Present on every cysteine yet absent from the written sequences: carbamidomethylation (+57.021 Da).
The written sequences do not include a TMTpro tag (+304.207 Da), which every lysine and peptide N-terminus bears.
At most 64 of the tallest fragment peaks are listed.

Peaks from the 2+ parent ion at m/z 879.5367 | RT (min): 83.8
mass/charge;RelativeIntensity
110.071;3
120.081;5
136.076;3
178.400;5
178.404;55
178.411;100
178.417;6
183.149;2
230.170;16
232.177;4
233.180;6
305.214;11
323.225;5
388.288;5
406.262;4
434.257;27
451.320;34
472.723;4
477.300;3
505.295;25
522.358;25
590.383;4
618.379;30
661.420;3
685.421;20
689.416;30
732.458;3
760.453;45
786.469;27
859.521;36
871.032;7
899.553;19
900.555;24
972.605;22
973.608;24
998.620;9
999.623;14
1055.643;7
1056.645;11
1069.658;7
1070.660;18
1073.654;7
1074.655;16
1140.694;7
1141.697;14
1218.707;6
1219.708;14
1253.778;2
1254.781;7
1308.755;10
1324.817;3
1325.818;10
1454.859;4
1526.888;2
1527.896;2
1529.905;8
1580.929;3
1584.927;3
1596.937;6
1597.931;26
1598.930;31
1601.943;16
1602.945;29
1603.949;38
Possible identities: {"EALAAVLTYAK": 0.99}
Elemental formula: C69[13C]14H138N14[15N]4O22 | Calculated monoisotopic mass: 1757.0584 Da | Mass error: +0.2 ppm | Share of listed intensity explained: 46% | Bonds covered: 10 of 10 | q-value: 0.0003 | Taxon: Homo sapiens | Neutral mass: 1757.059 Da
Assigned peaks:
451.320,y1
522.358,y2
685.421,y3
786.469,y4
899.553,y5
998.620,y6
1069.658,y7
1140.694,y8
1253.778,y9
1324.817,y10
434.257,b1
505.295,b2
618.379,b3
689.416,b4
760.453,b5
859.521,b6
972.605,b7
1073.654,b8
1055.643,b8-H2O
1218.707,b9-H2O
406.262,a1
477.300,a2
590.383,a3
661.420,a4
732.458,a5
871.032,prec-NH3 2+
136.076,immonium Y
305.214,whole tag
973.608,b7 M+1

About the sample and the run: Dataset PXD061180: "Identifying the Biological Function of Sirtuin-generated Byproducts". The sample was obtained from Homo sapiens. Sample conditions: strain: HCT116; material: cell lysate; extract: soluble fraction after 48-58 °C heat gradient; multiplexed treatments: water control, O-acetyl-ADP-ribose, ADP-ribose, nicotinamide, NAD, AMP (1 mM each). Cleaved with trypsin. The measurements used Orbitrap Fusion Lumos as the mass spectrometer and HCD for fragmentation.